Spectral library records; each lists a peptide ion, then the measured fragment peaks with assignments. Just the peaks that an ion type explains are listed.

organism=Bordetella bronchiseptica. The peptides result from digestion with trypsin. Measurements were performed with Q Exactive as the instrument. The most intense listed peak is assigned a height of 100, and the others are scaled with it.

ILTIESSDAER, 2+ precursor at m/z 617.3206
- (102.056 9) Imm-E
- (158.093 6) y1-NH3
- (175.120 44) y1
- (187.145 78) internal LT-CO
- (197.129 12) internal LT-H2O
- (199.181 100) a2
- (215.140 30) internal LT
- (227.176 54) b2
- (243.133 10) internal IE
- (310.213 30) b3-H2O
- (328.223 20) b3
- (375.199 38) y3
- (490.226 6) y4
- (577.257 11) y5
- (664.291 51) y6
- (775.322 14) y7-H2O
- (793.333 82) y7
- (906.418 33) y8
- (989.458 5) y9-H2O
- (1007.465 86) y9
- (1120.549 10) y10
Match probability: 0.99

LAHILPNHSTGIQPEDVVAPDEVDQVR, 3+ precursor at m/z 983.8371
- (101.071 11) Imm-Q
- (110.072 57) Imm-H
- (175.119 21) y1
- (223.155 9) internal HI-CO
- (227.102 11) internal PE
- (251.151 12) internal HI
- (322.187 74) b3
- (342.129 53) internal PED
- (402.246 29) y3
- (407.276 10) a4
- (435.271 39) b4
- (441.198 29) internal PEDV
- (540.265 9) internal PEDVV
- (548.356 31) b5
- (616.341 8) y5
- (691.878 9) b13²⁺
- (745.382 22) y6
- (860.407 9) y7
- (862.441 10) b16²⁺
- (957.463 100) y8
- (1028.501 73) y9
- (1127.570 48) y10
- (1226.641 15) y11
- (1254.697 14) b12
- (1382.744 29) b13
- (1567.755 33) y14
Match probability: 0.99

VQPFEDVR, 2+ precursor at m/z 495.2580
- (101.071 15) Imm-Q
- (102.056 11) Imm-E
- (120.081 30) Imm-F
- (175.119 57) y1
- (211.108 24) b2-NH3
- (228.135 20) b2
- (274.187 77) y2
- (489.198 11) internal PFED
- (665.324 15) y5
- (762.379 100) y6
Match probability: 0.99

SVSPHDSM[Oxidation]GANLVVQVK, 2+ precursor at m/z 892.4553
- (101.072 36) Imm-Q
- (110.072 73) Imm-H
- (129.102 94) y1-H2O
- (130.086 49) y1-NH3
- (147.113 100) y1
- (159.113 56) a2
- (187.108 76) b2
- (207.125 26) internal PH-CO
- (228.134 57) internal NL
- (235.119 55) internal PH
- (246.181 76) y2
- (253.092 37) internal HD
- (322.151 25) internal SPH
- (327.204 23) internal NLV
- (350.147 29) internal PHD
- (356.229 30) y3-H2O
- (357.213 68) y3-NH3
- (374.240 47) y3
- (437.180 21) internal SPHD
- (473.311 85) y4
- (572.377 25) y5
- (755.889 34) y14²⁺
- (927.569 23) y9
- (1099.451 35) b11
- (1311.597 31) b13
Match probability: 0.99